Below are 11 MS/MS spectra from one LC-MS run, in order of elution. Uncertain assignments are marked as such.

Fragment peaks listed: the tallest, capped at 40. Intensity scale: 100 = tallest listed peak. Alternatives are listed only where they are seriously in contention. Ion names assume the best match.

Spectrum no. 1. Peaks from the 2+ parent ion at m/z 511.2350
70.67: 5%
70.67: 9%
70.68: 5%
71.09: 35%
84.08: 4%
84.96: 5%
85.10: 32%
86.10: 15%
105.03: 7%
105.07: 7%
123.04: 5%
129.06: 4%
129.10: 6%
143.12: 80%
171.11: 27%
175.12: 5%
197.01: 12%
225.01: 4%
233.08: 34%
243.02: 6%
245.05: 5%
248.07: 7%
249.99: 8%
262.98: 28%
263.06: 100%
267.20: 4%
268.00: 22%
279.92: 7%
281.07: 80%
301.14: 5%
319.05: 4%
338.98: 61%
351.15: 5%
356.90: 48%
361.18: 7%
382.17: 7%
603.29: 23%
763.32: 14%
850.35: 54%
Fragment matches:
175.12  y(1) +R
361.18  y(3) +GE
603.29  y(5) +NQ
763.32  y(6) +C[Carbamidomethyl]
382.17  y(6)++
850.35  y(7) +S
171.11  b(2) +GI
143.12  a(2)
86.10  immonium L/I
Suggested sequence: GISC[Carbamidomethyl]NQGER with an M+1 precursor (confidence 90%)
Molecular formula: C38H65N15O16S
Monoisotopic mass: 1019.4454 Da
Measured neutral mass: 1020.455 Da (M+1 peak)

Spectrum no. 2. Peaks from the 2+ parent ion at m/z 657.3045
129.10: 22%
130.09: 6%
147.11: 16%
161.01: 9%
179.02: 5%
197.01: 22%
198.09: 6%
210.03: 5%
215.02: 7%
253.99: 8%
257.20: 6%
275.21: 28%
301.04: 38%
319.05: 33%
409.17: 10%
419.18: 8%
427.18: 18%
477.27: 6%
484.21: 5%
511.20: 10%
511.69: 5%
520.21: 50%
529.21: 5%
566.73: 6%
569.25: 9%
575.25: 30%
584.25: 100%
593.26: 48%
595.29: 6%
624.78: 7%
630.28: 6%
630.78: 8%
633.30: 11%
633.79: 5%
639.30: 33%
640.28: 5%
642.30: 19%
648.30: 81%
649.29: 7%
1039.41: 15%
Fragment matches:
147.11  y(1) +K
275.21  y(2) +K
477.27  y(4) +SD
1039.41  b(11)
584.25  b(12)++ +K
129.10  y(1)-H2O
130.09  y(1)-NH3
257.20  y(2)-H2O
198.09  b(3)-H2O
575.25  b(12)-H2O++
648.30  parent-H2O++
Suggested sequence: GSAVAALNDSDKK + a calcium ion in place of two protons (+37.947 Da) (site open) (confidence 30%)
Measured neutral mass: 1312.594 Da

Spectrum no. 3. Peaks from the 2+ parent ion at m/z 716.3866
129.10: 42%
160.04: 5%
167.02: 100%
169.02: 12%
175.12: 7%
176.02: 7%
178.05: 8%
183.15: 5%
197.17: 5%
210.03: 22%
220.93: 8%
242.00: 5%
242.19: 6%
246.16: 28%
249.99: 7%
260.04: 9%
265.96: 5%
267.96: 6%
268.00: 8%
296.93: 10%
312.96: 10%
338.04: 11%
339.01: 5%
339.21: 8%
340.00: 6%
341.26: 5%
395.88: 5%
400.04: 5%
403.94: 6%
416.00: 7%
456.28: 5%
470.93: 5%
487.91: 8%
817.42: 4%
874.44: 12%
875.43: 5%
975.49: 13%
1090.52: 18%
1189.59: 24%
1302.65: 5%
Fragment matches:
175.12  y(1) +R
246.16  y(2) +A
817.42  y(8)
874.44  y(9) +G
975.49  y(10) +T
1090.52  y(11) +D
1189.59  y(12) +V
242.19  b(2) +KI
341.26  b(3) +V
456.28  b(4) +D
Suggested sequence: KIVDTGSAQVADAR with an M+1 precursor (confidence 99%)
Molecular formula: C59H103N19O22
Monoisotopic mass: 1429.7525 Da
Measured neutral mass: 1430.759 Da (M+1 peak)

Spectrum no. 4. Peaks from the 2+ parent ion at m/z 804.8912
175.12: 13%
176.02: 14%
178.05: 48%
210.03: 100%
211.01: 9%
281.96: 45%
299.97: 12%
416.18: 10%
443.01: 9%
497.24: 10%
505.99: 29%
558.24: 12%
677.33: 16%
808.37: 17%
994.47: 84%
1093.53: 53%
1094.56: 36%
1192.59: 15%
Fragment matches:
175.12  y(1) +R
677.33  y(6)
808.37  y(7) +M
994.47  y(9) +SV
1093.53  y(10) +V
1192.59  y(11) +V
416.18  b(5)
497.24  b(6)-H2O
Suggested sequence: ATGGEVVSVMSTNAER with an M+1 precursor (confidence 90%)
Molecular formula: C64H110N20O26S
Monoisotopic mass: 1606.7621 Da
Measured neutral mass: 1607.768 Da (M+1 peak)

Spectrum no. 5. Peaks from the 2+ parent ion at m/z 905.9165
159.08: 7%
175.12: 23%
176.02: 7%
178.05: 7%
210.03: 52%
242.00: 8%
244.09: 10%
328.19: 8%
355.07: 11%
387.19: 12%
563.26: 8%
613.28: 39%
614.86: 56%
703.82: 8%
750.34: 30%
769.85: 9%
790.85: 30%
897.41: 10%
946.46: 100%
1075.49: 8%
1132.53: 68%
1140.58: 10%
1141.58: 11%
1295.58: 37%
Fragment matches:
175.12  y(1) +R
613.28  y(5)
750.34  y(6) +H
946.46  y(8) +PV
1075.49  y(9) +E
1132.53  y(10) +G
1295.58  y(11) +Y
769.85  y(13)++ +DQ
159.08  b(2) +TG
387.19  b(4) +LD
703.82  y(12)-NH3++
244.09  int. DQ
Suggested sequence: TGLDQYGEPVHGSMYR with an M+1 precursor (confidence 99%)
Molecular formula: C78H116N22O26S
Monoisotopic mass: 1808.8152 Da
Measured neutral mass: 1809.818 Da (M+1 peak)

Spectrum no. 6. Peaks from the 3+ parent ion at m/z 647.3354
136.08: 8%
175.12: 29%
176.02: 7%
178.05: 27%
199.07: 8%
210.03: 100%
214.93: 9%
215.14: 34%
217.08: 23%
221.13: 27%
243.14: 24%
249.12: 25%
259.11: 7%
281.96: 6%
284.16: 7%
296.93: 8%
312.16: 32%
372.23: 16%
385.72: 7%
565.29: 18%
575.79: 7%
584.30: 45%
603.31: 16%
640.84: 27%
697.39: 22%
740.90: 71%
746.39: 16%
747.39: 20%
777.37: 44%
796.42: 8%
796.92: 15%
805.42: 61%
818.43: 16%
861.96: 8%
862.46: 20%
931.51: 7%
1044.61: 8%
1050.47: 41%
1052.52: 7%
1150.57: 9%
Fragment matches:
175.12  y(1) +R
385.72  y(6)++
584.30  y(10)++
640.84  y(11)++ +I
697.39  y(12)++ +I
740.90  y(13)++ +S
805.42  y(14)++ +E
861.96  y(15)++ +I
217.08  b(2) +DT
1150.57  y(10)-NH3
575.79  y(10)-NH3++
796.42  y(14)-H2O++
199.07  b(2)-H2O
312.16  b(3)-H2O
215.14  int. TI
243.14  int. IE
796.92  y(14)-H2O++ isotope
862.46  y(15)++ isotope
Suggested sequence: DTIESIIPANDRNEPVR with an M+1 precursor (confidence 99%)
Molecular formula: C81H135N25O30
Monoisotopic mass: 1937.9807 Da
Measured neutral mass: 1938.984 Da (M+1 peak)

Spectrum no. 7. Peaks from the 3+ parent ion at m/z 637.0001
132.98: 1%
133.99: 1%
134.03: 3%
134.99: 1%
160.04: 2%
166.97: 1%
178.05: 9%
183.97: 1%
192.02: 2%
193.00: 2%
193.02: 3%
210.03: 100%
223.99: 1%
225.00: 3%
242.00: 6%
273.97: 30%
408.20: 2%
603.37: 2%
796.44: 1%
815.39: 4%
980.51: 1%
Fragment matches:
815.39  y(7)
408.20  y(7)++
980.51  b(9)
Suggested sequence: MQRPEIPAGLPADIEDR with an M+1 precursor (confidence 40%)
Measured neutral mass: 1907.978 Da (M+1 peak)

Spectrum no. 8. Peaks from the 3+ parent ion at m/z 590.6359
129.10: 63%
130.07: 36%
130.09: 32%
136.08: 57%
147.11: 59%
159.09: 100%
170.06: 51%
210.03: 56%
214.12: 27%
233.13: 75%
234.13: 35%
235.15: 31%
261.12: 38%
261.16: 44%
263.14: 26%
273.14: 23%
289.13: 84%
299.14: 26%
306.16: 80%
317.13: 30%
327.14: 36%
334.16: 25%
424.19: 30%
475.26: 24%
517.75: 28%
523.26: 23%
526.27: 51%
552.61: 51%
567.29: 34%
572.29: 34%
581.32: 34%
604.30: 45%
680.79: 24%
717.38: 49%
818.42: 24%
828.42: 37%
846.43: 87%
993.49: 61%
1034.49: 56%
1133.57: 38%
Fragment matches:
147.11  y(1) +K
818.42  y(8)
1034.49  y(10) +SE
517.75  y(10)++
1133.57  y(11) +V
567.29  y(11)++
828.42  y(15)++
552.61  y(15)+++
129.10  y(1)-H2O
130.09  y(1)-NH3
581.32  y(6)-NH3
424.19  int. PYY
523.26  int. PYYV
136.08  immonium Y
Suggested sequence: IPYYVVSEGYHVASGK with an M+1 precursor (confidence 90%)
Molecular formula: C83H121N19O24
Monoisotopic mass: 1767.8832 Da
Measured neutral mass: 1768.886 Da (M+1 peak)

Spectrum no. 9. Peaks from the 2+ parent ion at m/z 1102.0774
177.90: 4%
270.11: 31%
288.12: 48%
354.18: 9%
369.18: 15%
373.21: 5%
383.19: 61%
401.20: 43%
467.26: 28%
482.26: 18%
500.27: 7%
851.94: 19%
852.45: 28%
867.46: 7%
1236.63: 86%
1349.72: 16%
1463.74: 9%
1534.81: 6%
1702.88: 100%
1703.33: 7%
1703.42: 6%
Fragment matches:
482.26  y(4)
867.46  y(9)
1236.63  y(13)
1349.72  y(14) +L
1463.74  y(15) +N
1534.81  y(16) +A
1702.88  y(18) +PA
851.94  y(18)++
288.12  b(3) +DAT
401.20  b(4) +I
500.27  b(5) +V
270.11  b(3)-H2O
383.19  b(4)-H2O
373.21  a(4)
354.18  int. PAAN
467.26  int. PAANL
852.45  y(18)++ isotope
Suggested sequence: DATIVPAANLPSANAATAAYTAK with an M+1 precursor (confidence 90%)
Molecular formula: C96H156N26O33
Monoisotopic mass: 2201.1328 Da
Measured neutral mass: 2202.140 Da (M+1 peak)

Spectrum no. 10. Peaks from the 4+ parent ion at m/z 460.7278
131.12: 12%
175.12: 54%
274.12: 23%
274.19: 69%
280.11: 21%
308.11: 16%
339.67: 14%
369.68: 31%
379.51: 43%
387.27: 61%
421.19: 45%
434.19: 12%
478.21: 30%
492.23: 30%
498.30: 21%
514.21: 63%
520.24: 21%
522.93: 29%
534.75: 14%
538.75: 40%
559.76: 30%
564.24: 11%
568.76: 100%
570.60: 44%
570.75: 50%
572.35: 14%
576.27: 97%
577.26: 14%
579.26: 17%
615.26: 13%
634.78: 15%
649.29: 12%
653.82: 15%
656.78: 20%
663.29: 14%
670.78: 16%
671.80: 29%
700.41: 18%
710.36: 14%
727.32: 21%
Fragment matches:
175.12  y(1) +R
274.19  y(2) +V
387.27  y(3) +I
572.35  y(5) +GQ
700.41  y(6) +Q
520.24  y(8)++ +WD[Cation:Ca]
568.76  y(9)++ +P
653.82  y(11)++ +AV
710.36  y(12)++ +L
274.12  b(2) +IC[Carbamidomethyl]
421.19  b(3) +F
498.30  y(4)-NH3
559.76  y(9)-H2O++
280.11  int. C[Carbamidomethyl]F-CO
308.11  int. C[Carbamidomethyl]F
492.23  int. C[Carbamidomethyl]FLA
Suggested sequence: IC[Carbamidomethyl]FLAVPWDQGQIVR + a calcium ion in place of two protons (+37.947 Da) (site open) (confidence 90%)
Measured neutral mass: 1838.882 Da

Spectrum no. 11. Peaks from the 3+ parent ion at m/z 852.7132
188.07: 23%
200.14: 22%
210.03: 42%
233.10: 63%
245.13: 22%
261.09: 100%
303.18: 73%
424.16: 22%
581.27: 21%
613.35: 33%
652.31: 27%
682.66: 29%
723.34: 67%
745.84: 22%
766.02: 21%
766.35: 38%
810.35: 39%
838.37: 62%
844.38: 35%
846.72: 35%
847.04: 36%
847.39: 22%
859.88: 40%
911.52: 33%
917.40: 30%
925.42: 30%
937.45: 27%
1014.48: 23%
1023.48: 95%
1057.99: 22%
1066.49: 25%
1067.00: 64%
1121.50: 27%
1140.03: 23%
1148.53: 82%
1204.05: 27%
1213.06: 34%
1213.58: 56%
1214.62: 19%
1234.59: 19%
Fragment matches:
303.18  y(3) +AGR
581.27  y(5) +YD
652.31  y(6) +A
723.34  y(7) +A
838.37  y(8) +D
937.45  y(9) +V
1066.49  y(10) +E
925.42  y(16)++
1023.48  y(18)++ +PV
1067.00  y(19)++ +S
1148.53  y(20)++ +Y
766.02  y(20)+++
1213.06  y(21)++ +E
261.09  b(2) +ME
424.16  b(3) +Y
745.84  b(12)++
810.35  b(13)++ +E
859.88  b(14)++ +V
917.40  b(15)++ +D
1014.48  y(18)-H2O++
1057.99  y(19)-H2O++
1140.03  y(20)-NH3++
1204.05  y(21)-H2O++
233.10  a(2)
846.72  parent-H2O+++
847.04  parent-NH3+++
766.35  y(20)+++ isotope
Suggested sequence: MEYSPVVFEKLEEVDAAYDAGR with a calcium ion in place of two protons (+37.947 Da); the site is not settled (confidence 90%)
Measured neutral mass: 2555.118 Da

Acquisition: The enzyme used for digestion was trypsin. For these measurements the instrument was Q Exactive.